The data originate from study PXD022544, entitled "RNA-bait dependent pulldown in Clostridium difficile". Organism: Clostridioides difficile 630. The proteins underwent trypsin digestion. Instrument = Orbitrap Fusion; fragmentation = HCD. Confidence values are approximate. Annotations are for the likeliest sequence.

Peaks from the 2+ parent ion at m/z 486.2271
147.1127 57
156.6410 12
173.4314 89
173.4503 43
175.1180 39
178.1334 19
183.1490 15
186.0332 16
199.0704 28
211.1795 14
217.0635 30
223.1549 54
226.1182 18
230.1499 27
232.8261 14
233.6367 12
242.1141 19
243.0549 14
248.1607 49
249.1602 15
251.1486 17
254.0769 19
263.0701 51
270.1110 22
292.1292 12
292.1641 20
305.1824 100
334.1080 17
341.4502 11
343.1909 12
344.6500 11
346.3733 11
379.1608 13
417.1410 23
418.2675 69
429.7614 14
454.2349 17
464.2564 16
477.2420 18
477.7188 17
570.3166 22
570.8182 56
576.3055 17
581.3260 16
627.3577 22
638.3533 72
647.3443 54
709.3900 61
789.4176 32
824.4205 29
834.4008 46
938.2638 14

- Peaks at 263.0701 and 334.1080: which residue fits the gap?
  Gap: 71.0379 | Match: alanine (A) | Residue mass: 71.0371

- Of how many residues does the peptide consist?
  A total of 9 residues.

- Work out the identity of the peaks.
  y1 = 147.1127, y2 = 248.1607, y3 = 305.1824, y4 = 418.2675, y5 = 581.3260, y6 = 638.3533, y7 = 709.3900, y8 = 824.4205, b2 = 263.0701, b3 = 334.1080, y2-H2O = 230.1499, b2-CH4SO = 199.0704, b3-CH4SO = 270.1110, prec-NH3^2+ = 477.7188, int. AGY = 292.1292

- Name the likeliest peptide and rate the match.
  - M[+15.9949]DAGYIGTK | 0.99

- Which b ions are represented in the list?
  b2 and b3.

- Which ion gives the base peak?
  The ion observed at m/z 305.1824 is y3. It represents the last 3 residues (GTK), charge 1+.

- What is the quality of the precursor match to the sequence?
  The calculated m/z is 486.2288, so the error is -3.4 ppm.

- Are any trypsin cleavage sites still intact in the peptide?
  No site was missed.